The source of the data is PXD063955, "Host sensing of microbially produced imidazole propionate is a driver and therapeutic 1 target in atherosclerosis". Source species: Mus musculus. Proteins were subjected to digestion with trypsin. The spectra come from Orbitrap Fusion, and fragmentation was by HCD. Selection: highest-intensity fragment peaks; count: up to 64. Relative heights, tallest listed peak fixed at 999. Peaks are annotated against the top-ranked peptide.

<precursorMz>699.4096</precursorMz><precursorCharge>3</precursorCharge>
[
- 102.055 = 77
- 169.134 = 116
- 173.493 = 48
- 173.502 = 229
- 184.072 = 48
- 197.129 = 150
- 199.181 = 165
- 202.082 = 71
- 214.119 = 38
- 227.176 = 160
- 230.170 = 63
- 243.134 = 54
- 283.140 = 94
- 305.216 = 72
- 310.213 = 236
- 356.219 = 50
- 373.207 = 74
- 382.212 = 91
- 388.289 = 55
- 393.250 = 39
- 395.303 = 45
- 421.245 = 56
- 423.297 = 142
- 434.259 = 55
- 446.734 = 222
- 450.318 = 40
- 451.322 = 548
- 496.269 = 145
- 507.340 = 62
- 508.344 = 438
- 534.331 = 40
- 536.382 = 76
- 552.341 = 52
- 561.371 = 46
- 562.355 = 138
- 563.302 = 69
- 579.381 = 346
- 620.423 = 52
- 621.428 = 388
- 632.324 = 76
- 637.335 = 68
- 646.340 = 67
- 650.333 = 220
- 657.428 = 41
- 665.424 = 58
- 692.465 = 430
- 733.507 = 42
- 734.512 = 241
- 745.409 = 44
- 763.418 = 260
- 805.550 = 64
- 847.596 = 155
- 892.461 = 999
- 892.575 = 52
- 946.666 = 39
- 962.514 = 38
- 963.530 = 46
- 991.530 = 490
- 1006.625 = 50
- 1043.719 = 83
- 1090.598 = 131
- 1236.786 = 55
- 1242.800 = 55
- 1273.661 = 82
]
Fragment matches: [(102.055, "immonium E"), (184.072, "internal-NS-H2O"), (199.181, "internal-IL-CO"), (202.082, "internal-NS"), (214.119, "internal-VN"), (227.176, "internal-IL"), (243.134, "internal-LE"), (305.216, "whole tag"), (434.259, "b1"), (451.322, "y1"), (561.371, "y2-H2O"), (562.355, "y2-NH3"), (563.302, "b2"), (579.381, "y2"), (632.324, "b3-H2O"), (650.333, "b3"), (692.465, "y3"), (745.409, "b4-H2O"), (763.418, "b4"), (805.550, "y4"), (892.461, "b5"), (892.575, "y5"), (963.530, "a6"), (991.530, "b6"), (1006.625, "y6"), (1090.598, "b7"), (1273.661, "b9-H2O")]
Proposed peptides:
#1 [+304.2071]-EESLEVVNSILQK[+304.2071]: 0.99
Modified residues: a TMTpro tag on the N-terminus and a TMTpro tag on K13
Molecular formula: C80[13C]14H160N18[15N]4O30
Theoretical neutral mass: 2095.2022 Da
Error: +2.3 ppm
Bond coverage: 12 of 12
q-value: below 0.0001
Protein's organism: Mus musculus
Precursor neutral mass: 2095.207 Da